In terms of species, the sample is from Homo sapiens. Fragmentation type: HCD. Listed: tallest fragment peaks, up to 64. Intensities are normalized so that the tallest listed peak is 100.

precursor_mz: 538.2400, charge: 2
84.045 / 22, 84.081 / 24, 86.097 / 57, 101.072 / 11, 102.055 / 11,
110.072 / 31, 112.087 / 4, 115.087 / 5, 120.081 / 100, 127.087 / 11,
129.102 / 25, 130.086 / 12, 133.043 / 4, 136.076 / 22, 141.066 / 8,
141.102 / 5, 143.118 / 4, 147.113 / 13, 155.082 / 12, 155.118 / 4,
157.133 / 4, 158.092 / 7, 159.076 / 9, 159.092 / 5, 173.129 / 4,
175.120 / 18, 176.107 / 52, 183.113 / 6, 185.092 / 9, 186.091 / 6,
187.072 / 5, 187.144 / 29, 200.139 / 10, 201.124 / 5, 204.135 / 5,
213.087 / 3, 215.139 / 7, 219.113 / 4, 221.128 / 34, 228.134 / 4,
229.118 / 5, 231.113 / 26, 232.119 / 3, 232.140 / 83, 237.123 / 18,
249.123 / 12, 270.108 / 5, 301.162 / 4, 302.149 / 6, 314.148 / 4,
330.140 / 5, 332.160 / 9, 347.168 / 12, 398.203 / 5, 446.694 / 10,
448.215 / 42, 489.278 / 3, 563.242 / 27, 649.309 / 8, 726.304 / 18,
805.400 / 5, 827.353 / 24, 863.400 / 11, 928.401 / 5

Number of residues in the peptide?
The peptide is 9 residues long.

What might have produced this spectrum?
FTTYDTN[Deamidated]GR (almost certain)

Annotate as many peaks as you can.
m/z 112.087: Imm-R-NH3
m/z 120.081: Imm-F
m/z 136.076: Imm-Y
m/z 158.092: y1-NH3
m/z 175.120: y1
m/z 221.128: a2
m/z 231.113: b2-H2O
m/z 232.140: y2
m/z 249.123: b2
m/z 330.140: y3-NH3
m/z 332.160: b3-H2O
m/z 347.168: y3
m/z 448.215: y4
m/z 563.242: y5
m/z 726.304: y6
m/z 827.353: y7
m/z 928.401: y8

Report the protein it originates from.
Calcium-activated chloride channel regulator 1 (CLCA1, A8K7I4), residues 662 to 670.